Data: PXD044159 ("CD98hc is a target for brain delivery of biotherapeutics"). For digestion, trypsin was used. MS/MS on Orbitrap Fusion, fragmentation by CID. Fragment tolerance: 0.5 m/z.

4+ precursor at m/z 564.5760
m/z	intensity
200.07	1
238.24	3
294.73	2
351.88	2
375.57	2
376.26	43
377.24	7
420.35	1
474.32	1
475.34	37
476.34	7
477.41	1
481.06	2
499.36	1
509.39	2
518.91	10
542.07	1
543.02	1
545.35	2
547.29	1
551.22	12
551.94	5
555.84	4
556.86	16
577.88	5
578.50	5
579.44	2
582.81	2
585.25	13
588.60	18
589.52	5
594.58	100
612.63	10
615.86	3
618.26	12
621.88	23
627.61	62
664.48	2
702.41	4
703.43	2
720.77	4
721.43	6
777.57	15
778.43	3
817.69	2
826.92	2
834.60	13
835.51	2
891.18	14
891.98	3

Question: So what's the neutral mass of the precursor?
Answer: 2254.275 Da, found by subtracting 1.00728 from the m/z and multiplying the difference by 4.

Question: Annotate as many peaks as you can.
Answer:
238.24 → y2²⁺
351.88 → y4²⁺
376.26 → y1
377.24 → y1 iso1
475.34 → y2
476.34 → y2 iso1
518.91 → b11³⁺
551.22 → b7²⁺
556.86 → b12³⁺
577.88 → y8²⁺
588.60 → y3
589.52 → y3 iso1
594.58 → b13³⁺
627.61 → b14³⁺
664.48 → b9²⁺
702.41 → y4
703.43 → y4 iso1
720.77 → b10²⁺
777.57 → b11²⁺
834.60 → b12²⁺
891.18 → b13²⁺

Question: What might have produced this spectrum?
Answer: FDEHQSK[TMT6plex]PEILNLVK[TMT6plex] [high]

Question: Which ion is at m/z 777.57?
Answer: The peak at m/z 777.57 is the ion b11²⁺, which here means the first 11 residues (FDEHQSKPEIL), charge 2+.

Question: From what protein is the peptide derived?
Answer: Collagen alpha-3(VI) chain (COL6A3, P12111), residues 890 to 904.

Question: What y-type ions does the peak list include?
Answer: y1, y2, y3, y4 and y8.

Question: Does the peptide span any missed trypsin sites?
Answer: No, none.